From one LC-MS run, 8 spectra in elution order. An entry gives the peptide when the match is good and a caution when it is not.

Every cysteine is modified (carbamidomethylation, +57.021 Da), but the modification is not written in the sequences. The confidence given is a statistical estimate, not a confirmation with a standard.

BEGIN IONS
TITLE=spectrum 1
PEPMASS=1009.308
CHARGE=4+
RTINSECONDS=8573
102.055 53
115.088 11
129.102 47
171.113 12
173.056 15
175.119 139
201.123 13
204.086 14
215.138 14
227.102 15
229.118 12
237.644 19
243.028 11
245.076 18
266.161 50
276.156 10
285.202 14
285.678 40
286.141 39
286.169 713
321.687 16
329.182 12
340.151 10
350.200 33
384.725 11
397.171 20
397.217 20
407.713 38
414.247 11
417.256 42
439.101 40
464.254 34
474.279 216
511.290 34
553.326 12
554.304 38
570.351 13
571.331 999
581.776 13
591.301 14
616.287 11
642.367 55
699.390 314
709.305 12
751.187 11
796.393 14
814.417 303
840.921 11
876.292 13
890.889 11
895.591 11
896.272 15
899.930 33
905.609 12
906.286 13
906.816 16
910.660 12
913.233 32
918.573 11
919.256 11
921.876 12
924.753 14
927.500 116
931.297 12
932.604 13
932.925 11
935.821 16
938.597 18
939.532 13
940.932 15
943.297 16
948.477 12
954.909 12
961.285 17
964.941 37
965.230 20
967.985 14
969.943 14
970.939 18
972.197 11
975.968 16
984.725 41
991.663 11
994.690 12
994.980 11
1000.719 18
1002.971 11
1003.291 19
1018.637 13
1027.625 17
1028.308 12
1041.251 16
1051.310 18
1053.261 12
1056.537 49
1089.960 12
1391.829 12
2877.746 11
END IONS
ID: GGLKELTDLDYRPIAMQSLWNIKVAVLVKPEHENR as its M+1 isotope, 30%; GGLKELTDLDYRPIAMQSLWNIKVAVLVKPEHEN[+0.9840]R, 5%; anything else, 65%
Assigned peaks for the first candidate: 175.119 y1 | 699.390 b7 | 350.200 b7^2+ | 814.417 b8 | 407.713 b8^2+ | 927.500 b9 | 464.254 b9^2+

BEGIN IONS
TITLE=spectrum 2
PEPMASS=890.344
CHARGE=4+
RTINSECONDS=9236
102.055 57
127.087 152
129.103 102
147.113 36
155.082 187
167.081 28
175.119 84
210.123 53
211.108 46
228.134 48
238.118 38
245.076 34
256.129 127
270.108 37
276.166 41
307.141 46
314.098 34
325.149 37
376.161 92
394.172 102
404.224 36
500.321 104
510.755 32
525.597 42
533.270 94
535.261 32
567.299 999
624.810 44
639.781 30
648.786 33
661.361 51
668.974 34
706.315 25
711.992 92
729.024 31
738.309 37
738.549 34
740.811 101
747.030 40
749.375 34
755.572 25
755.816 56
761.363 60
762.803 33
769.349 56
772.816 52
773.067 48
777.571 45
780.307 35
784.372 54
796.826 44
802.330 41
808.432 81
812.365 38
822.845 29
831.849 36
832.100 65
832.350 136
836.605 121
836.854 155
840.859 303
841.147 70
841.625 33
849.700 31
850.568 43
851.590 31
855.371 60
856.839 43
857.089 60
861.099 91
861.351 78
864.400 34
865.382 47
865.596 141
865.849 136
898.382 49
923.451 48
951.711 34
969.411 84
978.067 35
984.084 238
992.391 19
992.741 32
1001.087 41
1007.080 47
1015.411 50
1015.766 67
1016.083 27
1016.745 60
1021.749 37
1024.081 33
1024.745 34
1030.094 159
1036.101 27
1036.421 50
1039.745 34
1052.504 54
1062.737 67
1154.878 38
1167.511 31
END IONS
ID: GPTSS[+79.9663]PCEEEGDEGEEDRTS[+79.9663]DLRDEASSVTR as its M+1 isotope, 30%; GPTS[+79.9663]S[+79.9663]PCEEEGDEGEEDRTSDLRDEASSVTR as its M+1 isotope, 25%; GPTSS[+79.9663]PCEEEGDEGEEDRT[+79.9663]SDLRDEASSVTR as its M+1 isotope, 20%; GPTS[+79.9663]SPCEEEGDEGEEDRTS[+79.9663]DLRDEASSVTR as its M+1 isotope, 5%; anything else, 20%
Assigned peaks for the first candidate: 175.119 y1 | 276.166 y2 | 749.375 y7 | 864.400 y8 | 510.755 y9^2+ | 567.299 y10^2+ | 624.810 y11^2+ | 1016.745 y26^3+ | 155.082 b2 | 256.129 b3 | 238.118 b3-H2O | 325.149 b4-H2O | 127.087 a2 | 228.134 a3 | 865.596 prec-H3PO4^4+ | 102.055 imm(E) | 865.849 prec-H3PO4^4+ isotope

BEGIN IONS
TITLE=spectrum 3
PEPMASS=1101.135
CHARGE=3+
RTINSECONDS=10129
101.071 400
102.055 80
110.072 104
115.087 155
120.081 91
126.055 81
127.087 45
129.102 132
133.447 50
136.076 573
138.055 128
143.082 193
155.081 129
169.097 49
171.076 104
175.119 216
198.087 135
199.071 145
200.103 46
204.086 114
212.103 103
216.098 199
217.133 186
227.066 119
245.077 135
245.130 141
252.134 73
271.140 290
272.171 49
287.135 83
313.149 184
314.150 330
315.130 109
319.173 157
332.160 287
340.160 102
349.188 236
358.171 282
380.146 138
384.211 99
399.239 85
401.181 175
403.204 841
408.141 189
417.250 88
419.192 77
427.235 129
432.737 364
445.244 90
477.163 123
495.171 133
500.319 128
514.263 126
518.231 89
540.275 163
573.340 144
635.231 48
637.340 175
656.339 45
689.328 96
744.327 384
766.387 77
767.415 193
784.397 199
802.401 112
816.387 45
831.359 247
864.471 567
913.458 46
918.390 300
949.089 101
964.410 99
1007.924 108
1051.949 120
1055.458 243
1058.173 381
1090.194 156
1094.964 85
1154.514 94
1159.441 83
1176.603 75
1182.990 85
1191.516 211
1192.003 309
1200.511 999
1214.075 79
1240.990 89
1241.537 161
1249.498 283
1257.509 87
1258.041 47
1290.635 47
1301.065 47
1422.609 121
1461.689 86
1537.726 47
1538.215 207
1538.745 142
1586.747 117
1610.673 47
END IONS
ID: AAQSPFSIPNSSSGPYGS[+79.9663]QDSVHSSPEDGGGGR as its M+2 isotope, 80%; AAQSPFSIPNSSSGPYGSQDS[+79.9663]VHSSPEDGGGGR as its M+2 isotope, 15%
Protein: E3 ubiquitin-protein ligase ZNRF2 (ZNRF2, Q8NHG8)
Location: 96-128
Assigned peaks for the first candidate: 175.119 y1 | 403.204 y5 | 518.231 y6 | 744.327 y8 | 831.359 y9 | 918.390 y10 | 1055.458 y11 | 1154.514 y12 | 1249.498 y25^2+ | 143.082 b2 | 271.140 b3 | 358.171 b4 | 689.328 b7 | 802.401 b8 | 1191.516 b23^2+ | 1610.673 y17-H3PO4 | 964.410 y20-H3PO4^2+ | 1007.924 y21-H3PO4^2+ | 1094.964 y23-H3PO4^2+ | 1200.511 y25-H3PO4^2+ | 1240.990 y25-NH3^2+ | 340.160 b4-H2O | 784.397 b8-H2O | 1182.990 b23-NH3^2+ | 115.087 a2 | 127.087 internal-GP-CO | 155.081 internal-GP | 198.087 internal-QS-H2O | 200.103 internal-AQ | 212.103 internal-PN | 216.098 internal-QS | 217.133 internal-PF-CO | 227.066 internal-ED-H2O | 245.077 internal-ED | 245.130 internal-PF | 287.135 internal-AQS | 313.149 internal-QSP | 314.150 internal-SPF-H2O | 332.160 internal-SPF | 419.192 internal-SPFS | 445.244 internal-PFSI | 656.339 internal-PFSIPN | 101.071 imm(Q) | 102.055 imm(E) | 110.072 imm(H) | 120.081 imm(F) | 136.076 imm(Y)

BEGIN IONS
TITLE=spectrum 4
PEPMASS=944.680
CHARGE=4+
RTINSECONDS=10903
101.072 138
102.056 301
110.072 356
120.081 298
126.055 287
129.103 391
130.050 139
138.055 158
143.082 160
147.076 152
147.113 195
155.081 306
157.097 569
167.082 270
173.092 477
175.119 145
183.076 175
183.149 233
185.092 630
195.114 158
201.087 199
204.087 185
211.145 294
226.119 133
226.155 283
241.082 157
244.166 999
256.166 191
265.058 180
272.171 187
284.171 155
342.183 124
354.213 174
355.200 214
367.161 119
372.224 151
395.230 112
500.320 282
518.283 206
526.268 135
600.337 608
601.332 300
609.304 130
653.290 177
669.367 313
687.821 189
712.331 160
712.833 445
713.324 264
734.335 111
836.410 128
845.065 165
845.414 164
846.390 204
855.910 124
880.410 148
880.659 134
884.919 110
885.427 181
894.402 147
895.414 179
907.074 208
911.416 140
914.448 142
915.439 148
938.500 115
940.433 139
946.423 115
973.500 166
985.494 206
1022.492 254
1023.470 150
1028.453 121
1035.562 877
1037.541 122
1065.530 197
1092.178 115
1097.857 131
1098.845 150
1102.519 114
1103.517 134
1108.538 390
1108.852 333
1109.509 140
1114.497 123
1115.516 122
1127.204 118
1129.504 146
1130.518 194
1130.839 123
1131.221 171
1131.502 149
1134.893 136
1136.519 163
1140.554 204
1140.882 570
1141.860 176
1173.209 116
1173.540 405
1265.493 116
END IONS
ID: EAPS[+79.9663]PLM[+15.9949]IHSPQMSQFQSLTHQS[+79.9663]PPQQNVQPK as its M+2 isotope, 35%; EAPSPLM[+15.9949]IHS[+79.9663]PQMSQFQSLTHQS[+79.9663]PPQQNVQPK as its M+2 isotope, 25%; EAPSPLMIHS[+79.9663]PQM[+15.9949]SQFQSLTHQS[+79.9663]PPQQNVQPK as its M+2 isotope, 15%; anything else, 25%
Assigned peaks for the first candidate: 147.113 y1 | 244.166 y2 | 372.224 y3 | 938.500 y8 | 1035.562 y9 | 518.283 y9^2+ | 734.335 y12^2+ | 884.919 y15^2+ | 1022.492 y17^2+ | 201.087 b2 | 129.103 y1-H2O | 226.155 y2-H2O | 354.213 y3-H2O | 355.200 y3-NH3 | 940.433 y16-NH3^2+ | 973.500 y17-H3PO4^2+ | 1037.541 y18-H3PO4^2+ | 183.076 b2-H2O | 367.161 b4-H3PO4 | 1173.540 b21-H3PO4^2+ | 102.056 a1 | 173.092 a2 | 101.072 imm(Q) | 110.072 imm(H) | 120.081 imm(F) | 885.427 y15^2+ isotope

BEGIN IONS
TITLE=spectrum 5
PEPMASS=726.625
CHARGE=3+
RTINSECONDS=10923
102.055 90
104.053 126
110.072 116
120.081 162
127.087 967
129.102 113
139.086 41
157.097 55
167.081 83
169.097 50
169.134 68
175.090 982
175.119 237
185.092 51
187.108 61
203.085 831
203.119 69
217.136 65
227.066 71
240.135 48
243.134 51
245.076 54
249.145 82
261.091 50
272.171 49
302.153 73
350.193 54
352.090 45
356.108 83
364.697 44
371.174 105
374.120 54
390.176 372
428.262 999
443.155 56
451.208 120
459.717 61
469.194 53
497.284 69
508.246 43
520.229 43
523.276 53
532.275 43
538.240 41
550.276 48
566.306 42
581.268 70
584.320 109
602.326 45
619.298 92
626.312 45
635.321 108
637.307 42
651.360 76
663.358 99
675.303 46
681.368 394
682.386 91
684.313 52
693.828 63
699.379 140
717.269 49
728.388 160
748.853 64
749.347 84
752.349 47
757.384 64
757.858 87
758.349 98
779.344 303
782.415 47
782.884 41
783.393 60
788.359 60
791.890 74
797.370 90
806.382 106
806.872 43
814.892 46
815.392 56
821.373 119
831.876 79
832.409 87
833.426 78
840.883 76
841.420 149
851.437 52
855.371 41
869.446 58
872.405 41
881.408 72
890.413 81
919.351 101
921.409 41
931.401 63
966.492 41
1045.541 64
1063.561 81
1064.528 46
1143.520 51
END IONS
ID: AMVS[+79.9663]PFHS[+79.9663]PPSTPSS[+79.9663]PGVR, 95%
Elemental formula: C85H135N24O35P3S
Calculated mass: 2176.8455 Da
Protein: CapZ-interacting protein (RCSD1, Q6JBY9)
Location: 113-131
Order taken from the database: A1-M2, S4-S8, P9-T12, P13-S15, P16-V18
Assigned peaks: 175.119 y1 | 428.262 y4 | 779.344 y7 | 390.176 y7^2+ | 581.268 y11^2+ | 203.085 b2 | 302.153 b3 | 497.284 y5-H3PO4 | 249.145 y5-H3PO4^2+ | 584.320 y6-H3PO4 | 681.368 y7-H3PO4 | 782.415 y8-H3PO4 | 869.446 y9-H3PO4 | 966.492 y10-H3PO4 | 1063.561 y11-H3PO4 | 1143.520 y11-H2O | 532.275 y11-H3PO4^2+ | 684.313 y13-H3PO4^2+ | 371.174 b4-H3PO4 | 752.349 b7-H3PO4 | 919.351 b8-H3PO4 | 175.090 a2 | 129.102 internal-GV-CO | 157.097 internal-GV | 167.081 internal-PS-H2O | 185.092 internal-PS | 352.090 internal-PSS[+79.9663] | 104.053 imm(M) | 110.072 imm(H) | 120.081 imm(F)

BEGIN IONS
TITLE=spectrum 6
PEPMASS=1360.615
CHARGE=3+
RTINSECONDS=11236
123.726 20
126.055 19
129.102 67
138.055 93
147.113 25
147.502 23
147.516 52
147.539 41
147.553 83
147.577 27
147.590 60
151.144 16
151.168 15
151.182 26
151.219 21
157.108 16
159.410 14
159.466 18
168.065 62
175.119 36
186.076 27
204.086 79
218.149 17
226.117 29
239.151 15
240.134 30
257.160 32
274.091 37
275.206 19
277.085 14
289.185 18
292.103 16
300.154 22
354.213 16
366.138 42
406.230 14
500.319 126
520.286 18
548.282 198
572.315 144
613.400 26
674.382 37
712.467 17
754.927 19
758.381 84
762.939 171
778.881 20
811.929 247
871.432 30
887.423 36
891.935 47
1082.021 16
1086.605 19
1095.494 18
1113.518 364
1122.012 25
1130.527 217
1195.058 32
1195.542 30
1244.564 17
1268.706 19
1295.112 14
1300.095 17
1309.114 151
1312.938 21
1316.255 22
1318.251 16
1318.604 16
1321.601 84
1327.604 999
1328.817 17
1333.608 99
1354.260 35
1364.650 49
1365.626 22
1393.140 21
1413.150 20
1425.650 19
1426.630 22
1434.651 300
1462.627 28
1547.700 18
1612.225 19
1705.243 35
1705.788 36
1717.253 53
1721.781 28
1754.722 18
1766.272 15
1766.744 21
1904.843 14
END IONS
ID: RYVEPPEMIGPMRPEQFSDEVEPAT[+79.9663]PEEGEPATQR as its M+1 isotope, 90%
Elemental formula: C172H265N46O63PS2
Calculated mass: 4077.8126 Da
Order taken from the database: R1-E4, P5-E7, M8-R13, P14-E15, Q16-D19, V21-E22, P23-A24, P26-E27, G29-E30, P31-Q34
Assigned peaks: 175.119 y1 | 572.315 y5 | 758.381 y7 | 887.423 y8 | 1113.518 y10 | 1462.627 y13 | 1766.272 y31^2+ | 548.282 b4 | 871.432 b7 | 778.881 b13^2+ | 891.935 b15^2+ | 1130.527 b19^2+ | 1195.058 b20^2+ | 1309.114 b22^2+ | 1393.140 b24^2+ | 157.108 y1-H2O | 1095.494 y10-H2O | 1364.650 y13-H3PO4 | 1721.781 y16-H3PO4 | 1122.012 b19-NH3^2+ | 1300.095 b22-H2O^2+ | 1434.651 b25-H3PO4^2+ | 1547.700 b27-H3PO4^2+ | 1612.225 b28-H3PO4^2+ | 520.286 a4 | 1327.604 prec-H3PO4^3+ | 1354.260 prec-H2O^3+

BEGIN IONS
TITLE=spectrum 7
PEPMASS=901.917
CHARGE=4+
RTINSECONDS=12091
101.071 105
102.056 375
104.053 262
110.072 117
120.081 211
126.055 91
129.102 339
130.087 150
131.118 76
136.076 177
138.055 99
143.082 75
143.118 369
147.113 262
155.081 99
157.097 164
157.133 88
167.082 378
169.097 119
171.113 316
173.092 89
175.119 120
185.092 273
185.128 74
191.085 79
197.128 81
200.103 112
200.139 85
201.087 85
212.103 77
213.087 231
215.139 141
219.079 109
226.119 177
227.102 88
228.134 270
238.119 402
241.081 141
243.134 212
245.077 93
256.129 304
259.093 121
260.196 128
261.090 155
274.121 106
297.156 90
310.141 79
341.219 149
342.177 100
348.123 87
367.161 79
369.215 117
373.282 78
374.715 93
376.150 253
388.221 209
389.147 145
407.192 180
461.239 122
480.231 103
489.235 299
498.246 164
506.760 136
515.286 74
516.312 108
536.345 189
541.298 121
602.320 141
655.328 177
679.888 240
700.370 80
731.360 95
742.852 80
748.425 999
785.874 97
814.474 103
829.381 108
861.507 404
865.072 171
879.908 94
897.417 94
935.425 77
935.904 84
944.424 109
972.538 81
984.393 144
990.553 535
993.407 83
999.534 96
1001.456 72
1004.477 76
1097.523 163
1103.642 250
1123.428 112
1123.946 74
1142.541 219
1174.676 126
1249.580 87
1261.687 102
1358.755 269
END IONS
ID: LNNSS[+79.9663]PNSSGGVKEDCTASMEPSAIELPDYLIK as its M+1 isotope, 55%; LNNS[+79.9663]SPNSSGGVKEDCTASMEPSAIELPDYLIK as its M+1 isotope, 15%; LNNSSPNS[+79.9663]SGGVKEDCTASMEPSAIELPDYLIK as its M+1 isotope, 5%; LNNSSPNSS[+79.9663]GGVKEDCTASMEPSAIELPDYLIK as its M+1 isotope, 5%; anything else, 20%
Protein: RNA polymerase II elongation factor ELL2 (ELL2, O00472)
Location: 499-531
Assigned peaks for the first candidate: 147.113 y1 | 260.196 y2 | 373.282 y3 | 536.345 y4 | 748.425 y6 | 374.715 y6^2+ | 861.507 y7 | 990.553 y8 | 1103.642 y9 | 1174.676 y10 | 1261.687 y11 | 1358.755 y12 | 679.888 y12^2+ | 228.134 b2 | 342.177 b3 | 993.407 b19^2+ | 1123.428 b21^2+ | 129.102 y1-H2O | 130.087 y1-NH3 | 972.538 y8-H2O | 944.424 b19-H3PO4^2+ | 984.393 b19-H2O^2+ | 200.139 a2 | 897.417 prec-NH3^4+ | 238.119 internal-PSA-H2O | 256.129 internal-PSA | 348.123 internal-SME | 369.215 internal-PSAI | 376.150 internal-PDY | 489.235 internal-LPDY | 602.320 internal-PDYLI | 102.056 imm(E) | 104.053 imm(M) | 136.076 imm(Y)

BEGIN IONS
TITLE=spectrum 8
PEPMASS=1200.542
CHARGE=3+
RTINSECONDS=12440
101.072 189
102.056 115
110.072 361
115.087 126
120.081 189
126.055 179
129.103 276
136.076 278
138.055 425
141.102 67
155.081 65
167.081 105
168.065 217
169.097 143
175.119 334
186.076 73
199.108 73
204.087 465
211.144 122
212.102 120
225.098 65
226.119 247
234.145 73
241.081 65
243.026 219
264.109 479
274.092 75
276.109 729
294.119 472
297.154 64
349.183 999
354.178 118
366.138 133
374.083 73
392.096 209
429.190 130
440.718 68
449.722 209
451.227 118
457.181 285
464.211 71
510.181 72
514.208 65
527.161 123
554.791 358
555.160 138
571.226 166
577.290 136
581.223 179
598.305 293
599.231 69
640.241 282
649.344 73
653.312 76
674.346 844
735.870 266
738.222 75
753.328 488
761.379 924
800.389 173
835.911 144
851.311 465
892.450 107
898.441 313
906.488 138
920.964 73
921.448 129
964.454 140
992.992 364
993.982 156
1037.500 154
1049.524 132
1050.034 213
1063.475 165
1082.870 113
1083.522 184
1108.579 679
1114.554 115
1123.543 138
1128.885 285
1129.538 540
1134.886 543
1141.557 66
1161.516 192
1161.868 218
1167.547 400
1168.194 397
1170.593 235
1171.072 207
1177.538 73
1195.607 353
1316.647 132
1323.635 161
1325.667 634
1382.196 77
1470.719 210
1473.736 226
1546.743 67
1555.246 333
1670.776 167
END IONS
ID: SS[+79.9663]HYGGS[+79.9663]LPNVNQIGSGLAEFQSPLHSPLDSSR as its M+1 isotope, 75%; S[+79.9663]SHYGGS[+79.9663]LPNVNQIGSGLAEFQSPLHSPLDSSR as its M+1 isotope, 25%
Protein: CREB-regulated transcription coactivator 2 (CRTC2, Q53ET0)
Location: 64-96
Assigned peaks for the first candidate: 175.119 y1 | 349.183 y3 | 464.211 y4 | 577.290 y5 | 674.346 y6 | 761.379 y7 | 898.441 y8 | 449.722 y8^2+ | 1108.579 y10 | 554.791 y10^2+ | 1195.607 y11 | 598.305 y11^2+ | 735.870 y13^2+ | 800.389 y14^2+ | 835.911 y15^2+ | 892.450 y16^2+ | 920.964 y17^2+ | 992.992 y19^2+ | 1049.524 y20^2+ | 1170.593 y22^2+ | 1325.667 y25^2+ | 1382.196 y26^2+ | 392.096 b3 | 555.160 b4 | 440.718 y8-H2O^2+ | 1316.647 y25-H2O^2+ | 1473.736 y29-H3PO4^2+ | 294.119 b3-H3PO4 | 374.083 b3-H2O | 457.181 b4-H3PO4 | 514.208 b5-H3PO4 | 571.226 b6-H3PO4 | 738.222 b7-H3PO4 | 851.311 b8-H3PO4 | 527.161 a4 | 1167.547 prec-H3PO4^3+ | 211.144 internal-LP | 212.102 internal-PN | 225.098 internal-HS | 101.072 imm(Q) | 102.056 imm(E) | 110.072 imm(H) | 120.081 imm(F) | 136.076 imm(Y) | 1050.034 y20^2+ isotope

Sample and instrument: Origin (species): Homo sapiens. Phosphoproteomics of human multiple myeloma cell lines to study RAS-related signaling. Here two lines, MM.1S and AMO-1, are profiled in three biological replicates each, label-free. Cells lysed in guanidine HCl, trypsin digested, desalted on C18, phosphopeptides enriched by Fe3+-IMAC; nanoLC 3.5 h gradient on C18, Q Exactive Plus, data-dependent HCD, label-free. Sample conditions: health: multiple myeloma; strain: AMO-1; extract: phosphopeptide enrichment (Fe3+-IMAC). enzyme=trypsin. The peptide ions were fragmented by HCD; the mass spectrometer was Q Exactive Plus.